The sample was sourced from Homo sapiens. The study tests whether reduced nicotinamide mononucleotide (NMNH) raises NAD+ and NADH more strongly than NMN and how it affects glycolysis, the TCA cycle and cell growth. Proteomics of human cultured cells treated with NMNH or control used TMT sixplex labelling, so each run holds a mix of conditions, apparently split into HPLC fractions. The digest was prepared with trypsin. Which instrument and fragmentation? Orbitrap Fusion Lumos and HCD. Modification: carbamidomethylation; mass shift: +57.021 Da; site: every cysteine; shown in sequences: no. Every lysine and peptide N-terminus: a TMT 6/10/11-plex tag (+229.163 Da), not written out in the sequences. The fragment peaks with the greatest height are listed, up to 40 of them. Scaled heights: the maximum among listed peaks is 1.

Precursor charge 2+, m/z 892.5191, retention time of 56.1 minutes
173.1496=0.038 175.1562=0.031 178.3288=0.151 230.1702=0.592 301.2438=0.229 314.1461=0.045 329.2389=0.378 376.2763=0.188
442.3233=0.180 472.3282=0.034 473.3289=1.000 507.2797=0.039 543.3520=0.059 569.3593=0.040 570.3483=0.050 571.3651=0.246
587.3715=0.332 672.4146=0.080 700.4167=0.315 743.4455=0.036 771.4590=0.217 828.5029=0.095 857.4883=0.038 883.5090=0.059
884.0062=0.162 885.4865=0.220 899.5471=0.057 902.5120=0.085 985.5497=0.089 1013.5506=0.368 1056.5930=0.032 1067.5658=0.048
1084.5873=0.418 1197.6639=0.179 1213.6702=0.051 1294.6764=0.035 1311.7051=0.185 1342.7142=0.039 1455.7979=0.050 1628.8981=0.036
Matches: {"VLEEANQAINPK": "99%"}
Modifications: only the fixed ones; Formula: C73[13C]8H136N18[15N]2O24; Monoisotopic mass: 1783.0245 Da; Neutral mass: 1783.024 Da; Residues whose order the peaks leave open: A5-N6
Ions assigned: 230.1702 -> tag ion, 301.2438 -> a1, 314.1461 -> internal ANQ, 329.2389 -> b1, 376.2763 -> y1, 442.3233 -> b2, 473.3289 -> y2, 569.3593 -> y3-H2O, 570.3483 -> y3-NH3, 571.3651 -> b3, 587.3715 -> y3, 672.4146 -> a4, 700.4167 -> b4, 857.4883 -> a6, 883.5090 -> precursor-H2O^2, 884.0062 -> precursor-NH3^2, 885.4865 -> b6, 899.5471 -> y6, 985.5497 -> a7, 1013.5506 -> b7, 1056.5930 -> a8, 1067.5658 -> b8-NH3, 1084.5873 -> b8, 1197.6639 -> b9, 1213.6702 -> y9, 1294.6764 -> b10-NH3, 1311.7051 -> b10, 1342.7142 -> y10, 1455.7979 -> y11